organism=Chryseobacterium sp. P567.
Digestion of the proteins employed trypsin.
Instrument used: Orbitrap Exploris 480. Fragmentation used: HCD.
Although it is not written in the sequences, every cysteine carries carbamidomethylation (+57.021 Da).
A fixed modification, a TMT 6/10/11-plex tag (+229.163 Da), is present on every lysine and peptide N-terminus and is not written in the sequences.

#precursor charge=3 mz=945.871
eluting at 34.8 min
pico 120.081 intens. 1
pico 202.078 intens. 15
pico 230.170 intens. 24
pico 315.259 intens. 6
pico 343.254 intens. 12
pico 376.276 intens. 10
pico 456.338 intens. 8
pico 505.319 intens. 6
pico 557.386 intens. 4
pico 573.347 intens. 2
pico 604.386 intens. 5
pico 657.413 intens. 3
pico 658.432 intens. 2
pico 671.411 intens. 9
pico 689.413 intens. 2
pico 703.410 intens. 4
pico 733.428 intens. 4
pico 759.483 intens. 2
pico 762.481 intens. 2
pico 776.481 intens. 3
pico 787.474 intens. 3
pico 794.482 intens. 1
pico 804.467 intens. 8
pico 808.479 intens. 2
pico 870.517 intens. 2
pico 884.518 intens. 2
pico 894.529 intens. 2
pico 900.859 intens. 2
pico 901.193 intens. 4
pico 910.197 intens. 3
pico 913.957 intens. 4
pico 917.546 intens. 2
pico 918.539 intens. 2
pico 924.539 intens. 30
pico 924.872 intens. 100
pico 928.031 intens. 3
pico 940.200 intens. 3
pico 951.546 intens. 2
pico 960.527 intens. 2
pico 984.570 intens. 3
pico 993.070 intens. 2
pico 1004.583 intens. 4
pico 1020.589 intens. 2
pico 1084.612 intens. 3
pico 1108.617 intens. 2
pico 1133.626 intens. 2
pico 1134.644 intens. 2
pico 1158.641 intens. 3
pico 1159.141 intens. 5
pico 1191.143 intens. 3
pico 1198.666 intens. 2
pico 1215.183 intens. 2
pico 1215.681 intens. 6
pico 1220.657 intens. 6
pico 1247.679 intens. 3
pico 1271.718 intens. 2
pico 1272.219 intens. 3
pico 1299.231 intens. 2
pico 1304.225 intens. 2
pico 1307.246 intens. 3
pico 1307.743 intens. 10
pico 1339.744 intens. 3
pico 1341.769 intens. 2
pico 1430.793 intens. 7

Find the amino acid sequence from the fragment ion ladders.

Precursor m/z 945.871 at 3+ works out to 2834.591 Da neutral mass.

y ions read from the C-terminal end; the starting point is water plus a proton (19.018):
y1 376.276: +357.258 = K(+229.16)
y2 505.319: +129.043 = E
y3 604.386: +99.067 = V
y4 733.428: +129.042 = E
y5 804.467: +71.039 = A
y6 917.546: +113.079 = L/I
y7 1004.583: +87.037 = S
y8 1133.626: +129.043 = E
y9 1220.657: +87.031 = S
y11 1430.793: +210.136 = a gap, perhaps L/I + P
From the end of the y ladder to the whole peptide (MH+): 1404.81 = residues not identified by this step

Here is the b series, read from the N-terminus and starting from a proton (1.007):
b1 343.254: +342.247 = L/I with the terminal +229.16
b2 456.338: +113.084 = L/I
b3 557.386: +101.048 = T
b4 658.432: +101.046 = T
b5 787.474: +129.042 = E

b 787.474 plus y 1430.793 differs from the neutral mass plus two protons by 618.34 = residues not identified by this step

Sequence with mass gaps: LLTTE(618.34 Da)(210.136 Da)SESLAEVEK. Each L may be isoleucine.

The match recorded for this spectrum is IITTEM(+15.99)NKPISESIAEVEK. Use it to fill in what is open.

The gap of 618.34 is M(+15.99)NK(+229.16), calculated 618.336.
The gap of 210.136 is PI, calculated 210.137.
Whole peptide: calculated 2834.592 Da, measured 2834.591.

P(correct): 99%
Peak assignments: cleaved tag = 230.170, a(1) = 315.259, b(1) = 343.254, y(1) = 376.276, b(2) = 456.338, y(2) = 505.319, b(3) = 557.386, y(3) = 604.386, b(4) = 658.432, b(8)²⁺ = 703.410, y(4) = 733.428, a(5) = 759.483, b(5) = 787.474, y(5) = 804.467, b(10)²⁺ = 808.479, b(6)-CH4SO = 870.517, y(12)²⁺ = 894.529, y(6) = 917.546, p-CH4SO³⁺ = 924.539, p-NH3³⁺ = 940.200, y(13)²⁺ = 951.546, y(7) = 1004.583, y(8) = 1133.626, y(9) = 1220.657, y(11) = 1430.793